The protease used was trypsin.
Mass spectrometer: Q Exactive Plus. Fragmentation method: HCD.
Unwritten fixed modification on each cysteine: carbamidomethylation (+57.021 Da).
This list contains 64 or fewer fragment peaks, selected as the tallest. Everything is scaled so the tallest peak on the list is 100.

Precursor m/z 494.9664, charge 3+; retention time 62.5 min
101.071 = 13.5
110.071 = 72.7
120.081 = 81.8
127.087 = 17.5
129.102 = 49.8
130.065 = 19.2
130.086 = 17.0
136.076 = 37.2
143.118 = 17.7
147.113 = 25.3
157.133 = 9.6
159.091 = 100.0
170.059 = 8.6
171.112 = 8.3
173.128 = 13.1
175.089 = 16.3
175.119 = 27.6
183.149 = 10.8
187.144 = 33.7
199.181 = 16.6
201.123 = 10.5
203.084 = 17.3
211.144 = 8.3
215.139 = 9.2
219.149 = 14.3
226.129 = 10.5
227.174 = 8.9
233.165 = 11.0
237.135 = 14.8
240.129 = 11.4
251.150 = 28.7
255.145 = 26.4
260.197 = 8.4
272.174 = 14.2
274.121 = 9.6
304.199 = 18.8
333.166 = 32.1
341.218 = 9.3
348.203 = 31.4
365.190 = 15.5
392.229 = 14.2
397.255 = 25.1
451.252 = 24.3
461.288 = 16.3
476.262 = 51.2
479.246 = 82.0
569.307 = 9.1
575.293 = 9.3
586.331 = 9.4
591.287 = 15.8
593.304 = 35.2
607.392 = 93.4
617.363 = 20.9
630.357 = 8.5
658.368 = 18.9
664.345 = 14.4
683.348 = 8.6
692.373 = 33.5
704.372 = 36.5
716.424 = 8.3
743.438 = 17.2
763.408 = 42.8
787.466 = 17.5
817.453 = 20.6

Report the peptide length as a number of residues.
It has 13 residues.

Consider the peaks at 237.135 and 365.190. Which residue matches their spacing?
They sit 128.055 apart, and that matches glutamine (Q) (residue mass 128.059).

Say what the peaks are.
147.113  y1+ +K
260.197  y2+ +L
397.255  y3+ +H
607.392  y5+ +PL
304.199  y5++
237.135  b2+ +VH
365.190  b3+ +Q
593.304  b5+ +LD
692.373  b6+ +V
763.408  b7+ +A
129.102  y1-H2O+
130.086  y1-NH3+
575.293  b5-H2O+
348.203  int. PLH
461.288  int. IPLH
101.071  imm(Q)
110.071  imm(H)

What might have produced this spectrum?
VHQLDVAIPLHLK (99%)

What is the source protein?
Regulator of nonsense transcripts 2 (UPF2, Q9HAU5), residues 1135 to 1147.

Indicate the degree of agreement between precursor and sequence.
m/z calculated: 494.9646. Resulting error: +3.7 ppm.

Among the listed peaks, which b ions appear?
b2, b3, b5, b6 and b7.

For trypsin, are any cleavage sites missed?
None.